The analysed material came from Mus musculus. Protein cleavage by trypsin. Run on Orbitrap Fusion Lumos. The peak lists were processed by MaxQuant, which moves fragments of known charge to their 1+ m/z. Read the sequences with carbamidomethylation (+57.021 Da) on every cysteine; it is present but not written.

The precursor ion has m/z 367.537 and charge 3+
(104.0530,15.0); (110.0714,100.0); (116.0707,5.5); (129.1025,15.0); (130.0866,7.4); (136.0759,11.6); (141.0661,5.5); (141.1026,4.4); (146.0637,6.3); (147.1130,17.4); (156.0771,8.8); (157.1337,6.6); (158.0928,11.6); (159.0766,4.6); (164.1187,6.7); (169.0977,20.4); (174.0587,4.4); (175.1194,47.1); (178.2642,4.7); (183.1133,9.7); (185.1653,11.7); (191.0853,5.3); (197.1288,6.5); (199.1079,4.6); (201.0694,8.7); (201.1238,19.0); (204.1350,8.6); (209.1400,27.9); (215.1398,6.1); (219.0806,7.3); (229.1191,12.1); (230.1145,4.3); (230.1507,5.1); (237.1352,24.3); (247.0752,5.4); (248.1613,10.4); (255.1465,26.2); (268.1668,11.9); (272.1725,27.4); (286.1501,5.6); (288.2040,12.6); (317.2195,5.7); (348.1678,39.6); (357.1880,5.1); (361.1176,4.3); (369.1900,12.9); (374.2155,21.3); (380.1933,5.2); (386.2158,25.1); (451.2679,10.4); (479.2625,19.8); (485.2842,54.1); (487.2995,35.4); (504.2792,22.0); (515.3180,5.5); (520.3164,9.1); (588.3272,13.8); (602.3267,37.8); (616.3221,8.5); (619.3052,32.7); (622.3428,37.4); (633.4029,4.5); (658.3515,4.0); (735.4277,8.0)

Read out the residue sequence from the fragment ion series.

The precursor, m/z 367.537 with charge state 3+, has neutral mass 1099.589 Da.

The y series is read from the C-terminus and starts from water plus a proton (19.018):
y1 175.1194: +156.1016 = R
y2 272.1725: +97.0531 = P
y3 386.2158: +114.0433 = N
y4 485.2842: +99.0684 = V
y5 622.3428: +137.0586 = H
y6 735.4277: +113.0849 = L/I
Last y -> MH+ (whole peptide): 365.17 = a stretch that the mass alone does not identify

The b series is read from the N-terminus and starts from a proton (1.007):
b2 237.1352: +236.1279 = possibly H + V
b4 479.2625: +242.1273 = possibly E + L/I, or K + N
b5 616.3221: +137.0596 = H

Given the precursor mass, the b ion at 237.1352 and the y ion at 735.4277 break bonds that are 129.04 apart: E

From these steps alone: <236.1279>ELHVNPR. L = Leu or Ile.

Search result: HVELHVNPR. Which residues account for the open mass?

236.1279 Da is HV, whose residues add up to 236.127.
Whole peptide: calculated 1099.589 Da, measured 1099.589.

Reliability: 0.99
Annotation:
ion	m/z
imm H	110.0714
y(1)-NH3	158.0928
y(1)	175.1194
int(VE-CO)	201.1238
a(2)	209.1400
int(VE)	229.1191
b(2)	237.1352
y(2)-NH3	255.1465
y(2)	272.1725
b(3)-H2O	348.1678
y(3)-NH3	369.1900
int(ELH)	380.1933
y(3)	386.2158
a(4)	451.2679
b(4)	479.2625
y(4)	485.2842
a(5)	588.3272
b(5)	616.3221
y(5)	622.3428
y(6)	735.4277